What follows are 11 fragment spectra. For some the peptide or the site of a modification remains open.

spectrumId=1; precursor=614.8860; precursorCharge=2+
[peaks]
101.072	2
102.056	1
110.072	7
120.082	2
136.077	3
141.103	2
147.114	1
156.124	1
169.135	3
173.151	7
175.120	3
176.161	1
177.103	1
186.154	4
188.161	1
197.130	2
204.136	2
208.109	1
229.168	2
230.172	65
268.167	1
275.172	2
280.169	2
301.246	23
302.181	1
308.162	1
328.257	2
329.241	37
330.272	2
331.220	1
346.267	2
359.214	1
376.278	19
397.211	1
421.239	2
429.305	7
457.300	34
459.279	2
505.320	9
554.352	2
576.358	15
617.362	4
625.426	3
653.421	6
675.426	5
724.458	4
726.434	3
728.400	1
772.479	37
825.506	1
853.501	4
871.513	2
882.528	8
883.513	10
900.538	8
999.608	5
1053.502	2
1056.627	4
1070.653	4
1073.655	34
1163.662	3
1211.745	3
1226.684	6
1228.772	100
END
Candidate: (+229.16)-VQPVAEK(+229.16)
Confidence: 99%
Formula: C50[13C]8H99N11[15N]2O15 | Calculated monoisotopic mass: 1227.7593 Da | Mass error: -1.5 ppm | Share of listed intensity explained: 76% | Organism: Cupriavidus necator
Annotation: 101.07 (immonium Q), 102.06 (immonium E), 169.14 (int(PV-CO)), 197.13 (int(PV)), 230.17 (cleaved tag), 268.17 (int(PVA)), 301.25 (a1), 329.24 (b1), 376.28 (y1), 397.21 (int(PVAE)), 429.31 (a2), 457.30 (b2), 505.32 (y2), 554.35 (b3), 576.36 (y3), 625.43 (a4), 653.42 (b4), 675.43 (y4), 724.46 (b5), 772.48 (y5), 825.51 (a6), 853.50 (b6), 882.53 (y6-H2O), 883.51 (y6-NH3), 900.54 (y6), 1228.77 (parent)

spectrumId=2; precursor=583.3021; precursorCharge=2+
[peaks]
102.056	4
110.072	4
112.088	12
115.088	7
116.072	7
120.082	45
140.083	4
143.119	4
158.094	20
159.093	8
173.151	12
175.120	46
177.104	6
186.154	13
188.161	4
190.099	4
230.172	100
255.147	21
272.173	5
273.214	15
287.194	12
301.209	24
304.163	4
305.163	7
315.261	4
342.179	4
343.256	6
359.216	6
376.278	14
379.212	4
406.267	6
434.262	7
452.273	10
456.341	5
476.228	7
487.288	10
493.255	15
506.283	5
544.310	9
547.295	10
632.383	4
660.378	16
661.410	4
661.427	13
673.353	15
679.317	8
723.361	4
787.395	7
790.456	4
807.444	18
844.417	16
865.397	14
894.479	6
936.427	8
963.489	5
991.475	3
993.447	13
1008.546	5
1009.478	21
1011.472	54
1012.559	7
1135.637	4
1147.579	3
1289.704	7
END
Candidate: (+229.16)-AWGENGFR
Confidence: 99%
Formula: C50[13C]4H77N14[15N]O14 | Calculated monoisotopic mass: 1164.5879 Da | Mass error: +1.5 ppm | Share of listed intensity explained: 50% | Organism: Cupriavidus necator
Annotation: 102.06 (immonium E), 112.09 (immonium R-NH3), 120.08 (immonium F), 158.09 (y1-NH3), 159.09 (immonium W), 175.12 (y1), 230.17 (cleaved tag), 273.21 (a1), 301.21 (b1), 305.16 (y2-NH3), 379.21 (y3), 476.23 (y4-NH3), 487.29 (b2), 493.26 (y4), 544.31 (b3), 673.35 (b4), 679.32 (y6), 787.40 (b5), 844.42 (b6), 865.40 (y7)

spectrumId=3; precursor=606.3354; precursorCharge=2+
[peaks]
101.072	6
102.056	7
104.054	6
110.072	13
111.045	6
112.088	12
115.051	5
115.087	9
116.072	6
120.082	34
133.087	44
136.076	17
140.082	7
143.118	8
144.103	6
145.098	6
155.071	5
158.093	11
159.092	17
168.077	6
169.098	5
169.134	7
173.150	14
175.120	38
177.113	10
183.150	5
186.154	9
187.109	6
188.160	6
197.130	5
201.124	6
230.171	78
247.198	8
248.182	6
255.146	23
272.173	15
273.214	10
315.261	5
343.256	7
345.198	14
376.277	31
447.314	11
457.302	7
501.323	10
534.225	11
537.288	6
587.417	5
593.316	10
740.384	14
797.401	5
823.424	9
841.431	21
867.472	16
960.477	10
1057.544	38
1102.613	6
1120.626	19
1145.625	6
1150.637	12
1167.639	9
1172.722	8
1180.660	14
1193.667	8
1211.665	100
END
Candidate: (+229.16)-DFTFTVPR
Confidence: 99%
Formula: C54[13C]4H87N12[15N]O15 | Calculated monoisotopic mass: 1210.6549 Da | Mass error: +1.1 ppm | Share of listed intensity explained: 44% | Organism: Cupriavidus necator
Annotation: 112.09 (immonium R-NH3), 120.08 (immonium F), 158.09 (y1-NH3), 175.12 (y1), 230.17 (cleaved tag), 255.15 (y2-NH3), 272.17 (y2), 345.20 (b1), 593.32 (b3), 740.38 (b4), 823.42 (b5-H2O), 841.43 (b5), 867.47 (y7), 1211.67 (parent)

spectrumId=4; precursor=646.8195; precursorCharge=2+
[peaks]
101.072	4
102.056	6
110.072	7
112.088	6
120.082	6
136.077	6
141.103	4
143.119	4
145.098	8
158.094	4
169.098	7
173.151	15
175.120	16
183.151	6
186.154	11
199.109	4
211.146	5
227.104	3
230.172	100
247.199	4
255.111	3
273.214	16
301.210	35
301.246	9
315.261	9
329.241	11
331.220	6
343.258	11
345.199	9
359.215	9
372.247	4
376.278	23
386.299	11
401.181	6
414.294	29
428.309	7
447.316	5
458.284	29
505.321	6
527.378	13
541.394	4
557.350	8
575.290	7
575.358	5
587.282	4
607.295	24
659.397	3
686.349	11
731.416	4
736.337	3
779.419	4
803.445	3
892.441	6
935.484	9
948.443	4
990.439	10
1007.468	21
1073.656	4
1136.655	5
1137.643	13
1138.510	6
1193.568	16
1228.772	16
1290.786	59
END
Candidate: (+229.16)-DFDERDPAV
Confidence: 60%
Annotation: 102.06 (immonium E), 112.09 (immonium R-NH3), 120.08 (immonium F), 230.17 (cleaved tag), 345.20 (b1), 607.30 (b3), 686.35 (y6), 736.34 (b4), 892.44 (b5), 948.44 (y8), 990.44 (b6-NH3), 1007.47 (b6)

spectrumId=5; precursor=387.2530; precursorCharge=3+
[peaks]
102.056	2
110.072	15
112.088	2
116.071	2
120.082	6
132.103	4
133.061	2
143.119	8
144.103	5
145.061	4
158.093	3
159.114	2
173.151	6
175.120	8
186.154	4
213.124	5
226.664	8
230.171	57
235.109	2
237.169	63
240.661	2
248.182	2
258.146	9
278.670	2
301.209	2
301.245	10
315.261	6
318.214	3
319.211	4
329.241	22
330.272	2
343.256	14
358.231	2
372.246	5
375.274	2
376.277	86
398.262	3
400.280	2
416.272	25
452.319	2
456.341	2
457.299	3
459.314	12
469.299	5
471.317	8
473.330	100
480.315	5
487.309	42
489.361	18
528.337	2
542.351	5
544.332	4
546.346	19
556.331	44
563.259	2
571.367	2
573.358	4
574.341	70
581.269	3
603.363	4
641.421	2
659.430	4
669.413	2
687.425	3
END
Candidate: (+229.16)-VSASLPK(+229.16)
Confidence: 99%
Formula: C47[13C]8H96N10[15N]2O14 | Calculated monoisotopic mass: 1158.7378 Da | Mass error: -0.5 ppm | Share of listed intensity explained: 73% | Organism: Cupriavidus necator
Annotation: 230.17 (cleaved tag), 237.17 (y2^2+), 301.25 (a1), 329.24 (b1), 376.28 (y1), 398.26 (b2-H2O), 416.27 (b2), 459.31 (a3), 469.30 (b3-H2O), 473.33 (y2), 487.31 (b3), 546.35 (a4), 556.33 (b4-H2O), 574.34 (b4), 659.43 (a5), 669.41 (b5-H2O), 687.43 (b5)

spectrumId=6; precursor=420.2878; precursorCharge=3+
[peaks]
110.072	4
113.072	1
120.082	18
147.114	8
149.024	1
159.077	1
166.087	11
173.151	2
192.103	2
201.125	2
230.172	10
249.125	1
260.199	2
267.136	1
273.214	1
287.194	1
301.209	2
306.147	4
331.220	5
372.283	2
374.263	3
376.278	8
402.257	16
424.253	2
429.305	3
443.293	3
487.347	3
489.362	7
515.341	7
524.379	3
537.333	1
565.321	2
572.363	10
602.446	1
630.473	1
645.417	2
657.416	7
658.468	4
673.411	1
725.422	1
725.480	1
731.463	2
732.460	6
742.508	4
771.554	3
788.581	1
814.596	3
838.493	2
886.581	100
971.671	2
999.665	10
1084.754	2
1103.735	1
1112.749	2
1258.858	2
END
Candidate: AK(+229.16)LDILK(+229.16)
Confidence: 65%
Annotation: 230.17 (cleaved tag), 376.28 (y1), 429.31 (b2), 489.36 (y2), 524.38 (b3-H2O), 602.45 (y3), 657.42 (b4), 1258.86 (parent)

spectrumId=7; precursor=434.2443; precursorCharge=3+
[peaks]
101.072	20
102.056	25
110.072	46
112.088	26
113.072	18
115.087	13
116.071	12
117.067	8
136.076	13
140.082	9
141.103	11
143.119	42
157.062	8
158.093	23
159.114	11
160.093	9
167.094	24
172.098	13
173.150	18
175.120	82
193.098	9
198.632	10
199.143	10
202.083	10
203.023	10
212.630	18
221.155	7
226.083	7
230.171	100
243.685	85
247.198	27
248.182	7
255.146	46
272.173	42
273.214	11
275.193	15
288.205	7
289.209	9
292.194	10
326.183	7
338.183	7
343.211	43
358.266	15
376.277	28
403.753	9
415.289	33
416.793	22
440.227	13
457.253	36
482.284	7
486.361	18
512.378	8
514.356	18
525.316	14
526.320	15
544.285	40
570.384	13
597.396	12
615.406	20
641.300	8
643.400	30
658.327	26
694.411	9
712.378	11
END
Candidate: K(+229.16)GVENSNAPR
Confidence: 55%
Not ruled out: (+229.16)-KGVENSNAPR, 40%
These differ only in where the modification sits.
Organism: Cupriavidus necator
Annotation under the best match: 102.06 (immonium E), 112.09 (immonium R-NH3), 158.09 (y1-NH3), 175.12 (y1), 199.14 (b2-H2O^2+), 230.17 (cleaved tag), 255.15 (y2-NH3), 272.17 (y2), 326.18 (y3-NH3), 343.21 (y3), 415.29 (b2), 440.23 (y4-NH3), 457.25 (y4), 486.36 (a3), 514.36 (b3), 544.29 (y5), 615.41 (a4), 641.30 (y6-NH3), 643.40 (b4), 658.33 (y6)

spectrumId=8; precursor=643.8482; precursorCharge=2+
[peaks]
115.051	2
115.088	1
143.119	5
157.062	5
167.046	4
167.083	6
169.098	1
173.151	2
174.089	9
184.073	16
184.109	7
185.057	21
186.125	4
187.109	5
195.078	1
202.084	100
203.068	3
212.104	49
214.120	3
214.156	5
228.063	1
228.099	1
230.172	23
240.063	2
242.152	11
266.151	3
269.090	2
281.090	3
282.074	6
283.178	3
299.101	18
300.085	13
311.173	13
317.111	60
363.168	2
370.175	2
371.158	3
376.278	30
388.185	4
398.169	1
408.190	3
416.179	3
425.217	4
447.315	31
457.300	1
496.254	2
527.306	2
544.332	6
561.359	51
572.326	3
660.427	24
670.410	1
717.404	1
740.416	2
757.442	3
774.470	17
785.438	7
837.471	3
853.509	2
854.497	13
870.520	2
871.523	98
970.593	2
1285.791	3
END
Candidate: NSDVPNVNAK(+229.16)
Confidence: 99%
Formula: C51[13C]4H92N15[15N]O19 | Calculated monoisotopic mass: 1285.6829 Da | Mass error: -0.8 ppm | Share of listed intensity explained: 85%
Annotation: 174.09 (a2), 184.07 (b2-H2O), 184.11 (int(PN-CO)), 185.06 (b2-NH3), 186.13 (int(NV-CO)), 202.08 (b2), 203.07 (int(SD)), 212.10 (int(PN)), 214.12 (int(NV)), 230.17 (cleaved tag), 299.10 (b3-H2O), 300.09 (b3-NH3), 311.17 (int(VPN)), 317.11 (b3), 376.28 (y1), 388.19 (a4), 398.17 (b4-H2O), 416.18 (b4), 425.22 (int(PNVN)), 447.32 (y2), 496.25 (int(PNVNA)), 544.33 (y3-NH3), 561.36 (y3), 660.43 (y4), 757.44 (y5-NH3), 774.47 (y5), 854.50 (y6-NH3), 871.52 (y6), 970.59 (y7)

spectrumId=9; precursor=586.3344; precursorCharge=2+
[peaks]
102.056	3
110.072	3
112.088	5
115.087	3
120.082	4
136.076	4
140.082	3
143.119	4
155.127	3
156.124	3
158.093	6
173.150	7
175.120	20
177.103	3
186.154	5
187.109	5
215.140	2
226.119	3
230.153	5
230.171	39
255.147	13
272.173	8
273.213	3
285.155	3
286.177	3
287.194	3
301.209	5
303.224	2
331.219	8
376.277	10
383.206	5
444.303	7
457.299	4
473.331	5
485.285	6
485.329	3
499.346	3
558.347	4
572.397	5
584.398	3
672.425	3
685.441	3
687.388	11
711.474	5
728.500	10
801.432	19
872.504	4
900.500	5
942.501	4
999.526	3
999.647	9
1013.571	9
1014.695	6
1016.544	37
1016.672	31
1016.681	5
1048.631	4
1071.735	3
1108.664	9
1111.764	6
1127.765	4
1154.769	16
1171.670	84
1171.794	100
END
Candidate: (+229.16)-GGLTENVPR
Confidence: 99%
Formula: C47[13C]4H87N14[15N]O16 | Calculated monoisotopic mass: 1170.6560 Da | Mass error: -1.5 ppm | Share of listed intensity explained: 37% | Organism: Cupriavidus necator
Annotation: 102.06 (immonium E), 112.09 (immonium R-NH3), 158.09 (y1-NH3), 175.12 (y1), 230.17 (cleaved tag), 255.15 (y2-NH3), 272.17 (y2), 287.19 (b1), 457.30 (b3), 485.29 (y4), 558.35 (b4), 687.39 (b5), 801.43 (b6), 872.50 (a7), 900.50 (b7), 1171.67 (parent)

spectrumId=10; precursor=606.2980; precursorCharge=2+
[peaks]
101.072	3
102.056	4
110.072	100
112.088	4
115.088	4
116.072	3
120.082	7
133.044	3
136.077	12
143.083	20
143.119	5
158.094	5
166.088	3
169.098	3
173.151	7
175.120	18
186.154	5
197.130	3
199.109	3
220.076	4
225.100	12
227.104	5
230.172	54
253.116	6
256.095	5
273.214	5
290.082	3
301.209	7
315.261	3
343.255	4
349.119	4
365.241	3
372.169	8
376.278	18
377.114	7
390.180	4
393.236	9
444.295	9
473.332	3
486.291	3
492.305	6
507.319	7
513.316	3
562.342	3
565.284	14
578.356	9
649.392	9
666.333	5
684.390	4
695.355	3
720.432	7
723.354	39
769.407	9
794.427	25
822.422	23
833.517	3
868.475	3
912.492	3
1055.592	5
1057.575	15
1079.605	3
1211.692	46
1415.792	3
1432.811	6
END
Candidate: (+229.16)-YGDTGVHSF
Confidence: 99%
Formula: C52[13C]4H79N12[15N]O17 | Calculated monoisotopic mass: 1210.5821 Da | Mass error: -0.6 ppm | Share of listed intensity explained: 49% | Organism: Cupriavidus necator
Annotation: 110.07 (immonium H), 120.08 (immonium F), 136.08 (immonium Y), 166.09 (y1), 230.17 (cleaved tag), 253.12 (y2), 365.24 (a1), 372.17 (y3-H2O), 390.18 (y3), 393.24 (b1), 565.28 (b3), 666.33 (b4), 695.36 (a5), 723.35 (b5), 794.43 (a6), 822.42 (b6)

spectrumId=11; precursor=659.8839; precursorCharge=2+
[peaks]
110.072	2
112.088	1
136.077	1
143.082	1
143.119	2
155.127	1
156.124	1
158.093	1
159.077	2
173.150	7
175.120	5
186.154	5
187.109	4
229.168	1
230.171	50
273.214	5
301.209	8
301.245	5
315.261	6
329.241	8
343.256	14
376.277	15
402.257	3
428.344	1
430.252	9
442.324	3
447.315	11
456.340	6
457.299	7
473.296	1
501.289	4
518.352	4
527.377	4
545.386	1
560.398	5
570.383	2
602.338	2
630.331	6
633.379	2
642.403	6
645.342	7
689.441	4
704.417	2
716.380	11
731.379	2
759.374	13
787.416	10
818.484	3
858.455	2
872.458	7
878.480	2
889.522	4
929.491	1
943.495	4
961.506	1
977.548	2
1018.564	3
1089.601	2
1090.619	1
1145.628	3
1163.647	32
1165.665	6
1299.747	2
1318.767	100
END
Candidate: (+229.16)-AQ(+0.98)AEEIAK(+229.16)
Confidence: 99%
Formula: C52[13C]8H101N11[15N]2O19 | Calculated monoisotopic mass: 1317.7546 Da | Mass error: -1.0 ppm | Share of listed intensity explained: 58% | Organism: Cupriavidus necator
Annotation: 230.17 (cleaved tag), 273.21 (a1), 301.21 (b1), 376.28 (y1), 402.26 (a2), 430.25 (b2), 447.32 (y2), 473.30 (a3), 501.29 (b3), 560.40 (y3), 602.34 (a4), 630.33 (b4), 689.44 (y4), 731.38 (a5), 759.37 (b5), 818.48 (y5), 872.46 (b6), 889.52 (y6), 943.50 (b7), 1018.56 (y7), 1318.77 (parent)

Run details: The sample comes from Cupriavidus necator H16. The protease used was trypsin. Mass spectrometer used: Q Exactive. Fragment peaks have been charge-reduced to 1+ wherever their charge could be determined.